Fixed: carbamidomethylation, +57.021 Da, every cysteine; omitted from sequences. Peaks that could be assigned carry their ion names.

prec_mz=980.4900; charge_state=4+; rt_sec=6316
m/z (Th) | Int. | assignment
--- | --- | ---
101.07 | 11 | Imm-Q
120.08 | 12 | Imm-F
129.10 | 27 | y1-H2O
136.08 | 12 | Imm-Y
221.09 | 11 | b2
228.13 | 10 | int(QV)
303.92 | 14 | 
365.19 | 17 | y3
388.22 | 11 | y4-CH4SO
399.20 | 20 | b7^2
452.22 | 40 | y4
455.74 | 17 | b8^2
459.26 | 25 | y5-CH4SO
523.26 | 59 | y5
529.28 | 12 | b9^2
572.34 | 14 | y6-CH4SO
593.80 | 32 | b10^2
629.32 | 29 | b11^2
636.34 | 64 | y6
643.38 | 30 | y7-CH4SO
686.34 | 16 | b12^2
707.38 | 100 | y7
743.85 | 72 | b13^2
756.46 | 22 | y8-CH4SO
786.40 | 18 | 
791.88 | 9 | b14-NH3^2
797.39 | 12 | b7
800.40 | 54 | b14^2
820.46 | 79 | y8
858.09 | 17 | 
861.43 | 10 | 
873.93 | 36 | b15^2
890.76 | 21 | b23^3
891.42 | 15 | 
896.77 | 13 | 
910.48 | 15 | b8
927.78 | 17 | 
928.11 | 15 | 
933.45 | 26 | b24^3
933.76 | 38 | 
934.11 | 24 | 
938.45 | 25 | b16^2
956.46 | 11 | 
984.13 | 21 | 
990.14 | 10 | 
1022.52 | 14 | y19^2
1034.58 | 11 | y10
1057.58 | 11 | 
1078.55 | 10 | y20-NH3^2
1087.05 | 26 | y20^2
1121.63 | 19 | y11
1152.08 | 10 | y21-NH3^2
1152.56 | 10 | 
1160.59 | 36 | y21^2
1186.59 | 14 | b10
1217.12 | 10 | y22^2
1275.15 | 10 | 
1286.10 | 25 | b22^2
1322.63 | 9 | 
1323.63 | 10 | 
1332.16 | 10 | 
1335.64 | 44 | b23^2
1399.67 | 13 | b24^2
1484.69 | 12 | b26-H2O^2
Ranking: {"YGVKPHDIFEANDLFENTNHTQVQSTLLALASM(+15.99)AK": "confident, 99%"}
Modified residues: oxidation on M33 | Chemical formula: C173H268N46O56S | Share of listed intensity explained: 81% | Organism: Mus musculus | Measured neutral mass: 3917.931 Da

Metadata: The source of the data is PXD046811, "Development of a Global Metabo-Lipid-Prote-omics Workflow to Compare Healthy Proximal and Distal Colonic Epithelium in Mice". Species sampled: Mus musculus. The sample: genotype: wild type; health: healthy. The digest was prepared with trypsin. Precursors were fragmented using HCD; instrument: Q Exactive HF-X.